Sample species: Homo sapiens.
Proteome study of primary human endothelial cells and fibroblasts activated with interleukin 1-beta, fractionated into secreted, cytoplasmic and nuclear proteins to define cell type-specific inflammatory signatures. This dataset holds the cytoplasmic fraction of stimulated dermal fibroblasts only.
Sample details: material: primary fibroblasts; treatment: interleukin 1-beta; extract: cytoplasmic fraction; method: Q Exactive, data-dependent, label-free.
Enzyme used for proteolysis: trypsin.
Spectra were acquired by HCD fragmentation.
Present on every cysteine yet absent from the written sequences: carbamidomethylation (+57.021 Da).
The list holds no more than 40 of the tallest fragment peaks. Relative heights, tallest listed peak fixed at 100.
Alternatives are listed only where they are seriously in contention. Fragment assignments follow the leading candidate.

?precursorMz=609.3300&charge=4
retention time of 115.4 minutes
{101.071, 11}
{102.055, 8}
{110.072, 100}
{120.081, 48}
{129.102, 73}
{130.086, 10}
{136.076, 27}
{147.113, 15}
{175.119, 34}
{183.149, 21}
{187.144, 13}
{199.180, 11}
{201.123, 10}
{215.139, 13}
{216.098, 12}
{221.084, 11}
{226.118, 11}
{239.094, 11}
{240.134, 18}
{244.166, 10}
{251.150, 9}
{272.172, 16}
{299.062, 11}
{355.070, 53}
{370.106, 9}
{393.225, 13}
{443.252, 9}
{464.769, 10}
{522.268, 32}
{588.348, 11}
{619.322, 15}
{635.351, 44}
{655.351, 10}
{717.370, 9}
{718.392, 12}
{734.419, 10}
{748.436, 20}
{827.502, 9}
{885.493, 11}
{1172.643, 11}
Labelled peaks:
- 175.119: y1
- 393.225: y3
- 522.268: y4
- 635.351: y5
- 748.436: y6
- 885.493: y7
- 443.252: y7++
- 1172.643: y10
- 655.351: y11++
- 240.134: b2
- 187.144: internal-TI-CO
- 201.123: internal-IS
- 215.139: internal-TI
- 216.098: internal-SQ
- 251.150: internal-LH
- 101.071: Q immonium
- 102.055: E immonium
- 110.072: H immonium
- 120.081: F immonium
Assignment: [Gln->pyro-Glu]-QKSQQTISQLHSTVHLIEFAR
Confidence: probable, 90%
Formula: C107H172N32O33
Monoisotopic mass: 2433.2765 Da
Matched intensity: 54%
Protein's organism: Homo sapiens
Neutral mass: 2433.291 Da
Order taken from the database: Q1-K2, S3-L10, S12-V14, F19-A20